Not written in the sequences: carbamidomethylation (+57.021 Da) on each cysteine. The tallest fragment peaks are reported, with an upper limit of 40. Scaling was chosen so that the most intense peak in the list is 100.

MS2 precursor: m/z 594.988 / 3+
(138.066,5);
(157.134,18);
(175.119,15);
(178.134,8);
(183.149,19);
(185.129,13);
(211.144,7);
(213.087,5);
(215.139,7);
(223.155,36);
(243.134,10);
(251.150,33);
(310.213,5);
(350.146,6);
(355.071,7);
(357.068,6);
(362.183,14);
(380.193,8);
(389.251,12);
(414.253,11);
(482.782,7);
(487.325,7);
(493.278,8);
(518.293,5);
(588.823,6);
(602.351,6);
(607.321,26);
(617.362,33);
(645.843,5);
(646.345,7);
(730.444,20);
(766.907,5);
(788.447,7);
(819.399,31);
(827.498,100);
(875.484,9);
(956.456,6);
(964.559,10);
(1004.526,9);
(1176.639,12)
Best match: HLEINPDHPIVETLR (confident, 99%)
Explained intensity: 83%
Cleavages seen: 11 of 14
Observed mass: 1781.942 Da
Order taken from the database: H1-L2, P6-D7, T13-L14
What each peak is: 827.498: y7, 223.155: a2, 251.150: b2, 617.362: y5, 819.399: b7, 607.321: b5, 730.444: y6, 183.149: int(PI-CO), 175.119: y1, 362.183: b3-H2O, 1176.639: y10, 389.251: y3, 414.253: y7 2+, 243.134: int(LE), 964.559: y8, 380.193: b3, 493.278: b4, 215.139: int(TL), 211.144: int(PI), 646.345: y11 2+ 13C, 482.782: y8 2+, 956.456: b8, 588.823: y10 2+, 350.146: int(PDH), 645.843: y11 2+, 213.087: int(PD), 518.293: y4, 310.213: int(PIV), 766.907: y13 2+

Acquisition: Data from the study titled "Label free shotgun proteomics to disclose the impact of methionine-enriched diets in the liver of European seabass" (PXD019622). The sample is from Dicentrarchus labrax. Experimental condition: material: liver; time: 85 days of feeding. Enzymatic digestion was performed using trypsin. The measurements were made on Q Exactive.